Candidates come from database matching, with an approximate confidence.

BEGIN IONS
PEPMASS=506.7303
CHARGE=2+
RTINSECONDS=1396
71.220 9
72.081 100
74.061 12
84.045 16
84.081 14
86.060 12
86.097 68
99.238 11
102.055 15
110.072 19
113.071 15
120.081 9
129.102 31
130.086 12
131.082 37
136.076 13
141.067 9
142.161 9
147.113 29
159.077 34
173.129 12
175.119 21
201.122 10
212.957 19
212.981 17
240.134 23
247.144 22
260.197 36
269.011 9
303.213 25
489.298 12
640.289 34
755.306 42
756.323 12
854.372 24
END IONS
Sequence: GTVDC(triox)WRK [fairly confident]
Modified residues: trioxidation on C5 | Molecular formula: C41H65N13O15S | Matched intensity: 58% | Backbone bonds with an ion: 6 of 7 | Residues the ladder does not order: G1-T2
Fragment ions: 72.081 imm(V); 74.061 imm(T); 84.081 imm(K-NH3); 129.102 y1-H2O+; 130.086 y1-NH3+; 131.082 a2+; 141.067 b2-H2O+; 147.113 y1+; 159.077 b2+; 173.129 internal TV-CO; 201.122 internal TV; 240.134 b3-H2O+; 303.213 y2+; 489.298 y3+; 640.289 y4+; 755.306 y5+; 854.372 y6+

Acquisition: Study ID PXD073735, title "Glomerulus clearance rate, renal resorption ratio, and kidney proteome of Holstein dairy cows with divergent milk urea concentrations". The sample was sourced from Bos taurus. Sample details: strain: German Holstein; material: kidney cortex and medulla; medium: total mixed ration, 15% crude protein. Digested with trypsin. Instrument: Q Exactive HF.